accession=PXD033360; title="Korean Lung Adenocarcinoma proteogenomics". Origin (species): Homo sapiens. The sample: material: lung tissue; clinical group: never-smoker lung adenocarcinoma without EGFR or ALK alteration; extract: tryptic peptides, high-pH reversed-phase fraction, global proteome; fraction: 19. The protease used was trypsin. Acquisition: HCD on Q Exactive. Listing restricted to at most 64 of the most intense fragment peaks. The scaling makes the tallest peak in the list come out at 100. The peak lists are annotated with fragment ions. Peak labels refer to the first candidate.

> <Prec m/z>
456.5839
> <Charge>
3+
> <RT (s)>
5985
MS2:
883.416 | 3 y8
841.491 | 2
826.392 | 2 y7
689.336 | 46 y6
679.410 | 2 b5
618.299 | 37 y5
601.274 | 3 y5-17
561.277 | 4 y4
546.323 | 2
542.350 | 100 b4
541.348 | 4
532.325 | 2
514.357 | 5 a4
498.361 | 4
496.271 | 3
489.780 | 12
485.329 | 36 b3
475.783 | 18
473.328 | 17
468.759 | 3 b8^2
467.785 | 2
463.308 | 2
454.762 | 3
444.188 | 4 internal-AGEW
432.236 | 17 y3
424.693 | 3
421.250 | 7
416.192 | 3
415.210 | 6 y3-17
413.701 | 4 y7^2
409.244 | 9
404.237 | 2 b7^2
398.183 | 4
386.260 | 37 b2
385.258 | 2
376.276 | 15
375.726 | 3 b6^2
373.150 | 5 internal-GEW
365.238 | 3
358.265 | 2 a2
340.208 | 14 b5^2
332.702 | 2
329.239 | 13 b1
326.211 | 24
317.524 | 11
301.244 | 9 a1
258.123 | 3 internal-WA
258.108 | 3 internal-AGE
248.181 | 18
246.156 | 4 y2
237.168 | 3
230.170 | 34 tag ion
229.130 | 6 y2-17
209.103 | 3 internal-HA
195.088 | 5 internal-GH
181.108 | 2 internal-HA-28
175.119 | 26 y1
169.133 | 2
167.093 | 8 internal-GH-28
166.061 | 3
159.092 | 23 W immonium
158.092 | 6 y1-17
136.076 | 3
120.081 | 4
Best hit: (+229.16)-VGVGHAGEWAR [0.99]
Mods: a TMT 6/10/11-plex tag on the N-terminus
Formula: C58[13C]4H95N18[15N]O16
Observed mass: 1366.730 Da
Order taken from the database: none